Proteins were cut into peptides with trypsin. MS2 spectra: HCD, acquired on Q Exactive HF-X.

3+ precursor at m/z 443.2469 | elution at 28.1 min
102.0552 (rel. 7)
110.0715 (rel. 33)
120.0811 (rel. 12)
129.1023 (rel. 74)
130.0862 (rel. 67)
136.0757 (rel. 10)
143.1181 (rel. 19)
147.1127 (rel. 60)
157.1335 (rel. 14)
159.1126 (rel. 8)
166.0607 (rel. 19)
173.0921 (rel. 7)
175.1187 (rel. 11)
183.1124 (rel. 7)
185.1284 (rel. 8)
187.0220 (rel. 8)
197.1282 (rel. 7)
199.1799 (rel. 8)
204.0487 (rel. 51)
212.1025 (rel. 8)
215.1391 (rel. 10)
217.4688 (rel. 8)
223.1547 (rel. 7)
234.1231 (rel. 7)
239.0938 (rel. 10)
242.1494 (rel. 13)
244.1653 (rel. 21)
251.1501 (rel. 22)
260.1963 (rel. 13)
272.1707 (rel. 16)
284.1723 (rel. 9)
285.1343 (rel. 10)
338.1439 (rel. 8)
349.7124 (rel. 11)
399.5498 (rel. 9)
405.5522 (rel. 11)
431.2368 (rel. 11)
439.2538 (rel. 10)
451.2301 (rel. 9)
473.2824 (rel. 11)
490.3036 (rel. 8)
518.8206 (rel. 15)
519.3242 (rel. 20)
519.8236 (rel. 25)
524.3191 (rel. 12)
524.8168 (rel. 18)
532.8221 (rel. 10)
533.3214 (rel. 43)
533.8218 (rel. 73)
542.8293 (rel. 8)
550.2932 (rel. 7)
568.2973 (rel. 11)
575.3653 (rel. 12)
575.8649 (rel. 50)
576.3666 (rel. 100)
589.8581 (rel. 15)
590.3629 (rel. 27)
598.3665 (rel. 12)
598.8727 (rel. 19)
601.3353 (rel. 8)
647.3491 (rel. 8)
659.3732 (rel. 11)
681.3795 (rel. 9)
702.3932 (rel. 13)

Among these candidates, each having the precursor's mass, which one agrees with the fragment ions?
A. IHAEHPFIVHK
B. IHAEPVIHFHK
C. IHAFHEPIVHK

B fits best. In terms of matched b and y ions, the counts are 5 for A, 9 for B and 3 for C.

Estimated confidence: very strong
Assigned peaks: y_1 at 147.1127, y_2 at 284.1723, y_3 at 431.2368, y_4 at 568.2973, y_5 at 681.3795, y_7^2+ at 439.2538, y_10^3+ at 405.5522, b_2 at 251.1501, b_4 at 451.2301, b_6 at 647.3491, y_1-H2O at 129.1023, y_1-NH3 at 130.0862, a_2 at 223.1547, internal HAE at 338.1439, imm E at 102.0552, imm H at 110.0715, imm F at 120.0811